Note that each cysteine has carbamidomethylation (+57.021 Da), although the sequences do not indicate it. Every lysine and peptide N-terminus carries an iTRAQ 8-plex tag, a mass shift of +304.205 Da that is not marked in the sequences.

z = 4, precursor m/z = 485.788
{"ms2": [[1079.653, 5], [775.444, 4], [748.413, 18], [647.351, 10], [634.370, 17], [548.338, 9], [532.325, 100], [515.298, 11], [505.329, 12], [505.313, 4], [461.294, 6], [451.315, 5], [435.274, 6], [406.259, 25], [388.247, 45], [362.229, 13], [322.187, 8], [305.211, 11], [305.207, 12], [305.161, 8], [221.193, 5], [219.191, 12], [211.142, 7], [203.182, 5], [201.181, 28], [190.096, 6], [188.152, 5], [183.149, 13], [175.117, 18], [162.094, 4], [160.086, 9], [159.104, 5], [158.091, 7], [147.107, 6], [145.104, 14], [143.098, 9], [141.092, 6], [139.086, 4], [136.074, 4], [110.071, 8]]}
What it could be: {"TVENIKDPLFR": "secure, 99%"}
Mods: only the fixed ones; Chemical formula: C74[13C]14H146N22[15N]2O24; Calculated monoisotopic mass: 1939.1352 Da; Share of listed intensity explained: 56%; Cleavages seen: 10 of 10; Source protein: Cytoplasmic dynein 1 heavy chain 1 (Dync1h1, Q9JHU4); Organism: Mus musculus; Observed mass: 1939.123 Da; Order not fixed by the main ion series: none
Explained peaks: [(158.091, "y_1-NH3"), (175.117, "y_1"), (183.149, "int(PL-CO)"), (211.142, "int(PL)"), (305.161, "y_2-NH3"), (305.211, "intact tag"), (322.187, "y_2"), (406.259, "b_1"), (435.274, "y_3"), (505.329, "b_2"), (515.298, "y_4-NH3"), (532.325, "y_4"), (548.338, "int(KD)"), (634.370, "b_3"), (647.351, "y_5"), (748.413, "b_4"), (1079.653, "y_6")]

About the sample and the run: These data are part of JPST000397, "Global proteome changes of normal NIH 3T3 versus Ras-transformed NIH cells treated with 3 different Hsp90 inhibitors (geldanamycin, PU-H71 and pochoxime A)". Derived from Mus musculus. The sample: material: cultured fibroblast cells; time: 24 h treatment; medium: DMEM with 10% fetal bovine serum; mixed in run: normal NIH-3T3 and Ras-transformed NIH-3T3 cells treated with vehicle (DMSO), geldanamycin, PU-H71 or pochoxime A. The proteins had been digested by trypsin. The mass spectrometer was TripleTOF 5600.